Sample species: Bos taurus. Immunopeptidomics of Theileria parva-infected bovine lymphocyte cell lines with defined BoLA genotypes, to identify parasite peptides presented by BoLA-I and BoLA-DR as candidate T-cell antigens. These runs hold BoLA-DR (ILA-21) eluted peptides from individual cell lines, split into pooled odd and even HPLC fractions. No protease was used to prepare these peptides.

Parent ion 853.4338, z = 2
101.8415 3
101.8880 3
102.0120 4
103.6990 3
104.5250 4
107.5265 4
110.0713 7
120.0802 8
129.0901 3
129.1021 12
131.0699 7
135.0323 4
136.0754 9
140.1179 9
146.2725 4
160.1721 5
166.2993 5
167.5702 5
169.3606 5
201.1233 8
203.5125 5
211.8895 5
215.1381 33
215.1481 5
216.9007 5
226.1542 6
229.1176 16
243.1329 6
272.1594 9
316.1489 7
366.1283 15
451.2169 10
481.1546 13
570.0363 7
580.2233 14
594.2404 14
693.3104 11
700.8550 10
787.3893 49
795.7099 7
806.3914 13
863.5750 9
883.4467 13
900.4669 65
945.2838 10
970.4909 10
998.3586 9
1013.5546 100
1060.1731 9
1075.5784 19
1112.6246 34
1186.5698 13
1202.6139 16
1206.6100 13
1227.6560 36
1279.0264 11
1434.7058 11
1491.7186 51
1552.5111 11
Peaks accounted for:
136.0754 → Imm-Y
201.1233 → a2
215.1381 → y2
229.1176 → b2
272.1594 → y3
316.1489 → b3
366.1283 → internal-DSY
481.1546 → internal-DSYD
594.2404 → b5
693.3104 → b6
787.3893 → y7
806.3914 → b7
883.4467 → y8-NH3
900.4669 → y8
1013.5546 → y9
1075.5784 → b9
1112.6246 → y10
1206.6100 → b10
1227.6560 → y11
1434.7058 → b12
1491.7186 → b13
Candidate peptides:
* IDSYDVIIRMNNGPV	confident, 99%
Monoisotopic mass: 1704.8505 Da
Matched intensity: 66%
Bonds covered: 11 of 14
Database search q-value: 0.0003
Precursor neutral mass: 1704.853 Da